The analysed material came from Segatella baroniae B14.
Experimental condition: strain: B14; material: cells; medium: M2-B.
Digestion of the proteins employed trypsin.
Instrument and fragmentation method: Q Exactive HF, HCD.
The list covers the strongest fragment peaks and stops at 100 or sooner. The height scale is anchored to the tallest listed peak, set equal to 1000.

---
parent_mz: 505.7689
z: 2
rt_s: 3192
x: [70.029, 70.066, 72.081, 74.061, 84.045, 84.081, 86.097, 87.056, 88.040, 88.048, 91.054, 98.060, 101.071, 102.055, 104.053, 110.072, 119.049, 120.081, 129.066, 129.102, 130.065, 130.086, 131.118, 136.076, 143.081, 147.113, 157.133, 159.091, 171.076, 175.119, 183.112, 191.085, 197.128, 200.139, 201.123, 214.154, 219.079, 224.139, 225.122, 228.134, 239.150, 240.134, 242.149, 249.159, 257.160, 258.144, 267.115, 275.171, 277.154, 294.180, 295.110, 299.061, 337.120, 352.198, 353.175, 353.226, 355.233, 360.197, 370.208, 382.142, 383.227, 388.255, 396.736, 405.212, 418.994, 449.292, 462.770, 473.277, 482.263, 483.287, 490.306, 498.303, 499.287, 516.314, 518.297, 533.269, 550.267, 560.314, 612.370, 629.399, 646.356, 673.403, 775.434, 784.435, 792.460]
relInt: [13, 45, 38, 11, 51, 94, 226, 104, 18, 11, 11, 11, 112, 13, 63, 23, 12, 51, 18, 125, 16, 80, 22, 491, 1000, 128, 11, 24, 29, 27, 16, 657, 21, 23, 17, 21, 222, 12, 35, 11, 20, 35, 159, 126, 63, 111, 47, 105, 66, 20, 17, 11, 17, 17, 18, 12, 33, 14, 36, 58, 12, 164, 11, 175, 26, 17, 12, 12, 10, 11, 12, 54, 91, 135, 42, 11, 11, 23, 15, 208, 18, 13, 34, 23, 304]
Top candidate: SMYLQLQK
How sure: 99%
Molecular formula: C45H75N11O13S | Calculated monoisotopic mass: 1009.5267 Da | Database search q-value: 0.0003 | From protein: Putative cation efflux system protein CzcC (PBR_0131, D8DXU6) | Location: 160-167 | Measured neutral mass: 1009.523 Da | Order taken from the database: S1-M2
Fragment assignments:
| m/z | ion |
|---|---|
| 84.045 | immonium Q-NH3 |
| 84.081 | immonium K-NH3 |
| 86.097 | immonium L/I |
| 101.071 | immonium Q |
| 104.053 | immonium M |
| 129.102 | y(1)-H2O |
| 130.086 | y(1)-NH3 |
| 136.076 | immonium Y |
| 147.113 | y(1) |
| 191.085 | a(2) |
| 214.154 | internal LQ-CO |
| 219.079 | b(2) |
| 242.149 | internal LQ |
| 249.159 | internal YL-CO |
| 257.160 | y(2)-H2O |
| 258.144 | y(2)-NH3 |
| 267.115 | internal MY-CO |
| 275.171 | y(2) |
| 277.154 | internal YL |
| 295.110 | internal MY |
| 355.233 | internal LQL |
| 370.208 | internal QLQ |
| 382.142 | b(3) |
| 388.255 | y(3) |
| 396.736 | y(6)++ |
| 405.212 | internal YLQ |
| 498.303 | y(4)-H2O |
| 499.287 | y(4)-NH3 |
| 516.314 | y(4) |
| 518.297 | internal YLQL |
| 612.370 | y(5)-NH3 |
| 629.399 | y(5) |
| 775.434 | y(6)-NH3 |
| 792.460 | y(6) |